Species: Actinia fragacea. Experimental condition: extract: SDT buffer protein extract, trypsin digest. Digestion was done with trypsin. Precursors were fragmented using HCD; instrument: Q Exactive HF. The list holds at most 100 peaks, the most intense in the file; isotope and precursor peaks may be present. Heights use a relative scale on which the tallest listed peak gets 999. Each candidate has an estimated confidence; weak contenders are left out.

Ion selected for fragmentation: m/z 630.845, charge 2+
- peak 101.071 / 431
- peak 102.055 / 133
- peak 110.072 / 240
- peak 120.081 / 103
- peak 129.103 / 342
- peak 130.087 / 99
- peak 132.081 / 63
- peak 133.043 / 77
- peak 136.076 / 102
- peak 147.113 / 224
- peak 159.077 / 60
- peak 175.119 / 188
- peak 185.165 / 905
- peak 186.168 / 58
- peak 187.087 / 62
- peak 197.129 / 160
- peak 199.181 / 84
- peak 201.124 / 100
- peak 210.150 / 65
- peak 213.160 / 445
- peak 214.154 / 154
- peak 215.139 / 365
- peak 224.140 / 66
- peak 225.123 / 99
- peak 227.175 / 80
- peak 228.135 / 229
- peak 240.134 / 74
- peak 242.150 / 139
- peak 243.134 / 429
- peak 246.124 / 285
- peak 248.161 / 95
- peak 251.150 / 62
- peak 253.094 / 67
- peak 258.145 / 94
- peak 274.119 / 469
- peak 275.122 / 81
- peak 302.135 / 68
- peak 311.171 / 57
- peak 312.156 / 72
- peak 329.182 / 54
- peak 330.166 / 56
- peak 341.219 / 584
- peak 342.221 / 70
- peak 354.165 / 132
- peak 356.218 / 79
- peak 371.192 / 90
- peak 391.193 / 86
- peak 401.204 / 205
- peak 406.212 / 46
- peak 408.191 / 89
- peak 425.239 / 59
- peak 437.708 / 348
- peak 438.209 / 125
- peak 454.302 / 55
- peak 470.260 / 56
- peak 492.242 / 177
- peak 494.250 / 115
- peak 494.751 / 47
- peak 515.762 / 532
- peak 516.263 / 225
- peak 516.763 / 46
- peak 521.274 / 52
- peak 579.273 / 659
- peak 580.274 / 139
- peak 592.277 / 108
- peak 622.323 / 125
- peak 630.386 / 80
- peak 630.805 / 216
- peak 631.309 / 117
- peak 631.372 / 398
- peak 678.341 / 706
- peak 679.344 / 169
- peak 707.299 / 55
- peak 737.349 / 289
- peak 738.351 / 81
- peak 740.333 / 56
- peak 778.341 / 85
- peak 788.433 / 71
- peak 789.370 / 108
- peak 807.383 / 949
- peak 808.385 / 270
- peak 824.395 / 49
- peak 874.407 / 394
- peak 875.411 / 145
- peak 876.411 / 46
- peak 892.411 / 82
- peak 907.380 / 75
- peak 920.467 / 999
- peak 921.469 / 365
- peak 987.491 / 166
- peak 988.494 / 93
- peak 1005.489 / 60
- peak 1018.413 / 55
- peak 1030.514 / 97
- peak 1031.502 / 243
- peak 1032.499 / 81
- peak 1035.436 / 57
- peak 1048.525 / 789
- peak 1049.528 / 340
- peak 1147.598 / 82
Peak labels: 175.12 is y1 +R, 391.19 is y3 +SE, 492.24 is y4 +T, 579.27 is y5 +S, 678.34 is y6 +V, 807.38 is y7 +E, 920.47 is y8 +L, 1048.53 is y9 +Q, 1147.60 is y10 +V, 213.16 is b2 +IV, 341.22 is b3 +Q, 454.30 is b4 +L, 789.37 is y7-H2O, 1030.51 is y9-H2O, 1031.50 is y9-NH3, 515.76 is y9-H2O 2+, 185.17 is a2, 214.15 is int(QL-CO), 215.14 is int(LE-CO), 225.12 is int(LE-H2O), 228.14 is int(VQ), 242.15 is int(QL), 243.13 is int(LE), 371.19 is int(QLE), 470.26 is int(VQLE), 101.07 is Imm-Q, 102.06 is Imm-E, 186.17 is a2 M+1, 342.22 is b3 M+1, 516.26 is y9-H2O 2+ M+1, 516.76 is y9-H2O 2+ M+2, 580.27 is y5 M+1, 679.34 is y6 M+1, 808.39 is y7 M+1, 921.47 is y8 M+1, 1032.50 is y9-NH3 M+1, 1049.53 is y9 M+1
Assignment: IVQLEVSTSER
Confidence: near certain, 99%
Next best: nothing close
Modified residues: none; Elemental formula: C53H93N15O20; Source protein: Vitellogenin-1-like isoform X1 (LOC116292966, A0A6P8HU09); Residues: 74-84